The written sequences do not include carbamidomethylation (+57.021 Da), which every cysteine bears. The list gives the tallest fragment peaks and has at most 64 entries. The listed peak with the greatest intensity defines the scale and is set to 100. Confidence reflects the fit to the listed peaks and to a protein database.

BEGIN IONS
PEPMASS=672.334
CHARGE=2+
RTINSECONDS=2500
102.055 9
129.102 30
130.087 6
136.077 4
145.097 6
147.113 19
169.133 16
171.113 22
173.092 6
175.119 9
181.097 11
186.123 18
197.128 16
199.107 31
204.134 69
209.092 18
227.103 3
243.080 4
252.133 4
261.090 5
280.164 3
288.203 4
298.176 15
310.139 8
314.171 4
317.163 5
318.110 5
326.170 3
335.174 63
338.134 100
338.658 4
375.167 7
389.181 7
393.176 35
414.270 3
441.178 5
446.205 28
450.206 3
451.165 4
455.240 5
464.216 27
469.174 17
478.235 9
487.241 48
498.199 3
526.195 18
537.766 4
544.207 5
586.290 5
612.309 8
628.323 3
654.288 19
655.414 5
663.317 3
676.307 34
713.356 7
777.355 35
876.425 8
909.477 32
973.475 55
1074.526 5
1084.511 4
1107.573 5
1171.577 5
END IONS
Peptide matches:
- ATPTPVTPEM[Oxidation]QR: confident
Calculated mass: 1342.6551 Da
Matched intensity: 33%
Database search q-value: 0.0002
Fragment annotation:
175.119 → y1
676.307 → y5
777.355 → y6
389.181 → y6++
876.425 → y7
973.475 → y8
487.241 → y8++
1074.526 → y9
537.766 → y9++
1171.577 → y10
586.290 → y10++
173.092 → b2
612.309 → y5-CH4SO
713.356 → y6-CH4SO
909.477 → y8-CH4SO
455.240 → y8-CH4SO++
478.235 → y8-H2O++
1107.573 → y10-CH4SO
252.133 → b3-H2O
145.097 → a2
280.164 → int(TPV-H2O)
298.176 → int(TPV)
102.055 → imm(E)

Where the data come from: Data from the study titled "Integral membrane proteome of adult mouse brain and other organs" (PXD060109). Sample from Mus musculus. The sample: genotype: wild type; material: skeletal muscle; extract: integral membrane fraction (carbonate-extracted); time: adult. The enzyme used for digestion was trypsin.